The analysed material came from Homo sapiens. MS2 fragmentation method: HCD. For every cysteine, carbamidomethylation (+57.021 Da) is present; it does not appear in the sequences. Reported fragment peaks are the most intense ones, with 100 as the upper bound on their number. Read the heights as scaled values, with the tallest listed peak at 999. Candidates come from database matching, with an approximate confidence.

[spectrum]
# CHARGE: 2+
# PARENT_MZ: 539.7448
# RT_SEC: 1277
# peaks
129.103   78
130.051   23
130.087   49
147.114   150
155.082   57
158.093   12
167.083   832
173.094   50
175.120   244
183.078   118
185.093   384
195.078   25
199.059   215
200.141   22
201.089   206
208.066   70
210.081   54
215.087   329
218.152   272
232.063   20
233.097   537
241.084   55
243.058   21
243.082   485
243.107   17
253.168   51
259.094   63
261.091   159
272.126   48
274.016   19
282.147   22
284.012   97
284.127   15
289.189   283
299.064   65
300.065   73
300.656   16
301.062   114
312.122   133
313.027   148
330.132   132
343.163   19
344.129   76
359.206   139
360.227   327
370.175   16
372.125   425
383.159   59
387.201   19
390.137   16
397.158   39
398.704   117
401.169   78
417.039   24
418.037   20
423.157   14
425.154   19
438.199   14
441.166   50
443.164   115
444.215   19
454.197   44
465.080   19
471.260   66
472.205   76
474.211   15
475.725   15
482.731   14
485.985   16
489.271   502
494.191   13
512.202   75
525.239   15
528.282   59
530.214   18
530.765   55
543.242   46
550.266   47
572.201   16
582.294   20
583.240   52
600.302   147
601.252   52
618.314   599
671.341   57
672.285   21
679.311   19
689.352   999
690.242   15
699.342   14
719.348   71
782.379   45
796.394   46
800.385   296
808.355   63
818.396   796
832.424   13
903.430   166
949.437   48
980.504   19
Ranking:
  EMEAEEAAAK, probability 99%
PTMs: none
Calculated monoisotopic mass: 1077.4648 Da
Matched intensity: 61%
Stretches of unproven order: none
Fragment assignments:
129.103  y1-H2O
130.087  y1-NH3
147.114  y1
173.094  int(EA-CO)
183.078  int(EA-H2O)
200.141  y2-H2O
201.089  int(EA)
218.152  y2
233.097  a2
241.084  int(EE-H2O)
243.082  b2-H2O
259.094  int(EE)
261.091  b2
272.126  int(EAA)
289.189  y3
300.656  y6-H2O++
312.122  int(EAE-H2O)
330.132  int(EAE)
343.163  int(EAAA)
360.227  y4
372.125  b3-H2O
390.137  b3
401.169  int(AEEA)
443.164  b4-H2O
471.260  y5-H2O
489.271  y5
600.302  y6-H2O
618.314  y6
671.341  y7-H2O
689.352  y7
800.385  y8-H2O
818.396  y8
949.437  y9